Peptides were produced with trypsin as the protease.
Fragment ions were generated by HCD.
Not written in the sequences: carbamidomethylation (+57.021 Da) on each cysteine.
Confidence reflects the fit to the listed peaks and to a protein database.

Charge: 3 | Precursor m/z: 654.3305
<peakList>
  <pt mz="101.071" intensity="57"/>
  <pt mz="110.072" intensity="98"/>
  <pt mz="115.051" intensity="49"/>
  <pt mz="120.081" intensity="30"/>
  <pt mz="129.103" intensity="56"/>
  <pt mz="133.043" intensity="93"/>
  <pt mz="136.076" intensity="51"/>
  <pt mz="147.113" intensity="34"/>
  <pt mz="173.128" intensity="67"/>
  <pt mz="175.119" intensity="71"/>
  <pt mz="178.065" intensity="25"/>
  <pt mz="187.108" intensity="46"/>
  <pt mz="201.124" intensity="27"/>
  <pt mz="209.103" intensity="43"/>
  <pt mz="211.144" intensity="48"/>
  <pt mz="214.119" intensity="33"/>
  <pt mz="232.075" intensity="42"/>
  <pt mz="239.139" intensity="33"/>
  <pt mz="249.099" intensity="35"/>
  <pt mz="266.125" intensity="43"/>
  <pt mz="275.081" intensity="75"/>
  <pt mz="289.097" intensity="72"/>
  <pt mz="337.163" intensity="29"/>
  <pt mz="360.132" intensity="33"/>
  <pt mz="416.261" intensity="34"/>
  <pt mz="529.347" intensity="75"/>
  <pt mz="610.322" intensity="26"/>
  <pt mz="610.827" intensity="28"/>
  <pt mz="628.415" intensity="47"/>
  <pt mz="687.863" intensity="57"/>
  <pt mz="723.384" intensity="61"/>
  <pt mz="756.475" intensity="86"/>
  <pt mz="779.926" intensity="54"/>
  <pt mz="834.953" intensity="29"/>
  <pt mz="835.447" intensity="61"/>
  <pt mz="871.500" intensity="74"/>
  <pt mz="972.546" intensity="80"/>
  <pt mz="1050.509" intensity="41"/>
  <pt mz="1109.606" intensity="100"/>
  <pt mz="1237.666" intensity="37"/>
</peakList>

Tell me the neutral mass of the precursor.
Taking the proton mass 1.00728 off the m/z and then multiplying by 3 gives 1959.970 Da.

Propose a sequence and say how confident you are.
- (carb)-ACQLAHQHTDQVIQLR, probability 0.99

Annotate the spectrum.
m/z 1109.606: y9
m/z 110.072: H immonium
m/z 133.043: C(cam) immonium
m/z 756.475: y6
m/z 972.546: y8
m/z 275.081: b2
m/z 529.347: y4
m/z 871.500: y7
m/z 289.097: internal-CQ
m/z 175.119: y1
m/z 835.447: y14-NH3++
m/z 723.384: y12++
m/z 687.863: y11++
m/z 101.071: Q immonium
m/z 779.926: y13++
m/z 115.051: b1
m/z 628.415: y5
m/z 209.103: internal-AH
m/z 266.125: internal-HQ
m/z 1237.666: y10
m/z 416.261: y3
m/z 337.163: internal-AHQ
m/z 834.953: y14-H2O++
m/z 610.827: y10-NH3++

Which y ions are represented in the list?
y1, y3, y4, y5, y6, y7, y8, y9, y10, y11, y12 and y13.

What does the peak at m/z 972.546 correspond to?
The peak at m/z 972.546 is y8: the last 8 residues (TDQVIQLR), charge 1+.